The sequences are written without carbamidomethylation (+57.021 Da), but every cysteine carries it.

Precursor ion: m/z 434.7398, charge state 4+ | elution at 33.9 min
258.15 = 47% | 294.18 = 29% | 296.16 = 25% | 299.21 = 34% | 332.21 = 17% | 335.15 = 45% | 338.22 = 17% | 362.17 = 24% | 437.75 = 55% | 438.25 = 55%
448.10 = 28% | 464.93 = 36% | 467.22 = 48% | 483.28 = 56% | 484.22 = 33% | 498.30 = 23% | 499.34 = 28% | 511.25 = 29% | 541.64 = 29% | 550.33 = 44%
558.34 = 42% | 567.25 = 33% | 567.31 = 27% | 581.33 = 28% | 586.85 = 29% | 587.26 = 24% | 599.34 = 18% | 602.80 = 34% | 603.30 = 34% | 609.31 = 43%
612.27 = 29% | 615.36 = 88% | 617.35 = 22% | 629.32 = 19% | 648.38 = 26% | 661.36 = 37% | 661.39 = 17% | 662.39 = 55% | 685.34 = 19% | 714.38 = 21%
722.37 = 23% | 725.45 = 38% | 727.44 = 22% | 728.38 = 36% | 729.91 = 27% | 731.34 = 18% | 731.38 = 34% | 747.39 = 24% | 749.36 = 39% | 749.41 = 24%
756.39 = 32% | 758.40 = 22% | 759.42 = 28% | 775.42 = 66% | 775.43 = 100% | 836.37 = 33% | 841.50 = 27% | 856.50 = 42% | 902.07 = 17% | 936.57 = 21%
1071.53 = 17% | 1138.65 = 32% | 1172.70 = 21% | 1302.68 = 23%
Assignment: IFDMGGKLVNSGKLEK
How sure: fairly confident, 90%
Other contenders: nothing close
PTMs: none; Calculated monoisotopic mass: 1734.9338 Da; Backbone bonds with an ion: 7 of 15; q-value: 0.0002; From protein: T9SS C-terminal target domain-containing protein (D1632_11050, A0A3M7LD22); Protein positions: 933-948; Taxon: Chryseobacterium nematophagum; Neutral mass: 1734.930 Da; Order taken from the database: I1-M4, S11-K16
Fragment ions:
661.39	y6
775.43	y7
437.75	y8 2+
558.34	y10 2+
1172.70	y11
586.85	y11 2+
615.36	y12 2+
749.36	b7
758.40	y7-NH3
856.50	y8-H2O
299.21	int. GKL
438.25	y8 2+ isotope

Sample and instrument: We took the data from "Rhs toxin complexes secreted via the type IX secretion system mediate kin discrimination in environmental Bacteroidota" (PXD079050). The specimen is from Chryseobacterium nematophagum. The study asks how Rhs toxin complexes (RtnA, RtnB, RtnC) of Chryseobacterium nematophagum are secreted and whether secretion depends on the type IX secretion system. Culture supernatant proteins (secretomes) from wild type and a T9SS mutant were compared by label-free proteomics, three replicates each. Experimental condition: material: culture supernatant (secreted proteins); genotype: wild type; time: overnight culture; extract: TCA precipitation. The digestion used trypsin. The spectra were recorded on timsTOF HT.